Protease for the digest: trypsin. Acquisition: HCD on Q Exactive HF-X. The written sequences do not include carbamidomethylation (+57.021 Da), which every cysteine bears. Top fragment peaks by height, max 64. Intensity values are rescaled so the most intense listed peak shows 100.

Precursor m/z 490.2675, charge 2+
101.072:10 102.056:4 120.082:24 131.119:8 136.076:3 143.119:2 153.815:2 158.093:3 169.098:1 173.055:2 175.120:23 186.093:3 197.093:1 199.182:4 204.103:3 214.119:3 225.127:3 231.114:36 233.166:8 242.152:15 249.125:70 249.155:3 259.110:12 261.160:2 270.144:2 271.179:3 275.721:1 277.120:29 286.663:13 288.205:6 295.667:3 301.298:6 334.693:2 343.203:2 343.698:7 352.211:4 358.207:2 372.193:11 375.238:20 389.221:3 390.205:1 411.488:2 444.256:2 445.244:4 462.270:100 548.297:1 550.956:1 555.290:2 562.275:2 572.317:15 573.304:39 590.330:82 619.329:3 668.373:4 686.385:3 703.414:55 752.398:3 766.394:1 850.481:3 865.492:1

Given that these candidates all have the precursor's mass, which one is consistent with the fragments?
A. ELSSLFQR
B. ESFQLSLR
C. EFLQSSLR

C

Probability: 0.99
Matched peaks: 175.120 = y1, 288.205 = y2, 375.238 = y3, 462.270 = y4, 590.330 = y5, 295.667 = y5^2, 703.414 = y6, 352.211 = y6^2, 850.481 = y7, 277.120 = b2, 390.205 = b3, 158.093 = y1-NH3, 271.179 = y2-NH3, 358.207 = y3-NH3, 444.256 = y4-H2O, 445.244 = y4-NH3, 572.317 = y5-H2O, 573.304 = y5-NH3, 286.663 = y5-H2O^2, 686.385 = y6-NH3, 343.203 = y6-H2O^2, 343.698 = y6-NH3^2, 259.110 = b2-H2O, 372.193 = b3-H2O, 102.056 = a1, 249.125 = a2, 233.166 = int. FL-CO, 242.152 = int. LQ, 261.160 = int. FL, 389.221 = int. FLQ, 101.072 = Q immonium, 120.082 = F immonium